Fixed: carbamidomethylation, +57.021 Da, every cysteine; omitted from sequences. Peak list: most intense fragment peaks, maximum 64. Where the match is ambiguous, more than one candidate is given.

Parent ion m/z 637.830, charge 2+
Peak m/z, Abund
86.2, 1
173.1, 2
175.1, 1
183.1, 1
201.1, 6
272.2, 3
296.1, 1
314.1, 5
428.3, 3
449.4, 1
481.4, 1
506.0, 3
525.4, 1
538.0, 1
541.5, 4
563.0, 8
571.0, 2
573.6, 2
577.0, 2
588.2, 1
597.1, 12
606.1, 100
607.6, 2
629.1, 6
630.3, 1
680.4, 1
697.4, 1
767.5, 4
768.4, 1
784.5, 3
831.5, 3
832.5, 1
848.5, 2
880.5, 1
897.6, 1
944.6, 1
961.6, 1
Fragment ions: y1 +R (175.1), y2 +P (272.2), y3 +R (428.3), y10²⁺ (573.6), b2 +EA (201.1), b3 +L (314.1), y7-NH3 (831.5), a2 (173.1), precursor-H2O²⁺ (629.1), y7-NH3 iso1 (832.5)
Rank 1: EALLSGM(+15.99)ERPR
Probability correct: 0.99
Formula: C52H91N17O18S | Monoisotopic mass: 1273.6449 Da | Source protein: Myosin-B/C (O00936) | Measured neutral mass: 1273.645 Da | Stretches of unproven order: L4-E8

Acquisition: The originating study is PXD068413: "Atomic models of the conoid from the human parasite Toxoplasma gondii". Species of origin: Toxoplasma gondii. The protease here was trypsin. The mass spectrometer was Orbitrap Eclipse. Expect fragment mass errors of up to 0.5 m/z.